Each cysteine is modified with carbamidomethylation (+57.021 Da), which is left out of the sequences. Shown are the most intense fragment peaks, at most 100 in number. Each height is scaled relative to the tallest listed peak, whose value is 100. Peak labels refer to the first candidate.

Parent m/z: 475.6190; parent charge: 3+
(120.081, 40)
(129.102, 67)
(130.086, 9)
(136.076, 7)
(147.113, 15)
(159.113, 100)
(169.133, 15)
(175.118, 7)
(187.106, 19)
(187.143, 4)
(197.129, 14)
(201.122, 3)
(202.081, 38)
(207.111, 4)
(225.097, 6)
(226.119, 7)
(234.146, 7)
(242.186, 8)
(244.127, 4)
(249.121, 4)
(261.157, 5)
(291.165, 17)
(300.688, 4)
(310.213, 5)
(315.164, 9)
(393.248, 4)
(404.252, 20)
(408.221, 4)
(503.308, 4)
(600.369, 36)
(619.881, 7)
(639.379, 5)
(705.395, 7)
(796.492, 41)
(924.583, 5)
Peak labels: 159.113 a2; 129.102 y1-H2O; 796.492 y8; 202.081 SN internal; 600.369 y6; 404.252 y4; 187.106 b2; 291.165 y3; 147.113 y1; 169.133 PV-CO internal; 197.129 PV internal; 315.164 SNL internal; 130.086 y1-NH3; 242.186 LK internal; 619.881 y12++; 234.146 y2; 924.583 y9; 310.213 PVI internal; 300.688 y6++; 393.248 PVPV internal
Peptide call: SVSNLKPVPVIGSK
Chance of being right: 0.99
Next best: none
PTMs: none
Mass error: -3.3 ppm
Intensity explained: 79%
Bond coverage: 8 of 13
Protein match: Saccharopine dehydrogenase-like oxidoreductase (Sccpdh, Q6AY30)
Taxon: Rattus norvegicus
Measured neutral mass: 1423.835 Da
Residues whose order the peaks leave open: S1-V2, S3-L5, P7-V8, P9-V10

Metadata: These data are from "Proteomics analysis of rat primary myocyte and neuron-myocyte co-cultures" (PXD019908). The sample was obtained from Rattus norvegicus. Cleavage enzyme: trypsin. Acquisition instrument: Q Exactive.